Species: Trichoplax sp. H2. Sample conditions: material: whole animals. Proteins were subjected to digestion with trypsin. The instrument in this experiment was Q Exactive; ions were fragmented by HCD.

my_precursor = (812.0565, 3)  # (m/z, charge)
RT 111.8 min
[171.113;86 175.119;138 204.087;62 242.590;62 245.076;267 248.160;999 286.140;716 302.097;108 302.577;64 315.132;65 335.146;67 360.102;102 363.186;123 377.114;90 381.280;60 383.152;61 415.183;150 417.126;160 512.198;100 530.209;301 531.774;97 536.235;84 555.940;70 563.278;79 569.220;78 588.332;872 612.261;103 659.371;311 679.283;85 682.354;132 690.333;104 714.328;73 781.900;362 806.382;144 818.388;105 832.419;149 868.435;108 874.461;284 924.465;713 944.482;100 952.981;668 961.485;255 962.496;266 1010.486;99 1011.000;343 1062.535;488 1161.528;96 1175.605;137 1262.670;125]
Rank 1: LGDEDGPSTGAATSLTSSQAPKDTK (almost certain, 99%)
Formula: C99H164N28O43 | Error: -1.2 ppm | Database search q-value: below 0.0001 | Source protein: Uncharacterized protein (TRIADDRAFT_63499, B3RL52) | Protein positions: 165-189 | Order not shown by the fragments: L1-G2, P7-S8, G10-A12, S18-Q19, P21-K22, T24-K25
Ion assignments:
ion	m/z
y2+	248.160
y3+	363.186
y5+	588.332
y6+	659.371
y8+	874.461
y9+	961.485
y10+	1062.535
y10++	531.774
y11+	1175.605
y12+	1262.670
y13++	682.354
y16++	781.900
y17++	832.419
y19++	924.465
y20++	952.981
y21++	1010.486
b2+	171.113
b3+	286.140
b4+	415.183
b5+	530.209
y9-NH3+	944.482
b5-H2O+	512.198
b6-H2O+	569.220
p-NH3+++	806.382
int(DE)	245.076
int(GDE)	302.097
int(DED)	360.102
int(GDED)	417.126
y9+ M+1	962.496